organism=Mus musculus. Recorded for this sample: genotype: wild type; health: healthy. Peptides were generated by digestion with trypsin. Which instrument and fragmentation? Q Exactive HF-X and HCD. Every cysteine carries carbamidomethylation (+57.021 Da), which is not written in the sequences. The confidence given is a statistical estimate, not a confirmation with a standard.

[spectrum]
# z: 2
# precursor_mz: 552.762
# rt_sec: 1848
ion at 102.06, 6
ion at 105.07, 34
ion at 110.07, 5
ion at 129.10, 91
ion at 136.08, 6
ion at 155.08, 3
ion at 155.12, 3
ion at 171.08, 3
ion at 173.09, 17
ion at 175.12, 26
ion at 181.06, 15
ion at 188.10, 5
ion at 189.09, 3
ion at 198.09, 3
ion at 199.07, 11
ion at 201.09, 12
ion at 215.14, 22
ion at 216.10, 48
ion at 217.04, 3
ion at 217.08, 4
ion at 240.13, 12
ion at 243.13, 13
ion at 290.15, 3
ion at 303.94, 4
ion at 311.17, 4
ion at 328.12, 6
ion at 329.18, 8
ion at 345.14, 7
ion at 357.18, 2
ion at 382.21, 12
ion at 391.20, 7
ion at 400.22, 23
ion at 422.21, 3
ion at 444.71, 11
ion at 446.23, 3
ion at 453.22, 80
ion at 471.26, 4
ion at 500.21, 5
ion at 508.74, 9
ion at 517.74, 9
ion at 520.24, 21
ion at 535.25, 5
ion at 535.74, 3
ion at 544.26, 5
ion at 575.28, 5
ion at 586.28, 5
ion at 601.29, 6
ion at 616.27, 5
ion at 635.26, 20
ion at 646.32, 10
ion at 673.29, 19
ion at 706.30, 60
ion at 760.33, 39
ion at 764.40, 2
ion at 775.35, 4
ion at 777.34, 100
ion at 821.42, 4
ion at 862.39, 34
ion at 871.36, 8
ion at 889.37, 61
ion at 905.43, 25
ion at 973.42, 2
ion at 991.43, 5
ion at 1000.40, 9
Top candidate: LESEAEEAAR [0.90]
Modified residues: none; Chemical formula: C44H73N13O20; Share of listed intensity explained: 14%; Cleavages seen: 7 of 9; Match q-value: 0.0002; Measured neutral mass: 1103.509 Da; Residues whose order the peaks leave open: E7-A9
Assignments: 102.06 is immonium E | 175.12 is y1 | 215.14 is a2 | 243.13 is b2 | 446.23 is y4 | 544.26 is prec-17^2 | 575.28 is y5 | 646.32 is y6 | 775.35 is y7 | 862.39 is y8 | 973.42 is y9-18 | 991.43 is y9
Probable co-eluting peptide: SQESGYYDR, charge 2, m/z 552.73; its peaks: 216.10 is b2 | 290.15 is y2 | 345.14 is b3 | 616.27 is y4 | 673.29 is y5 | 760.33 is y6 | 889.37 is y7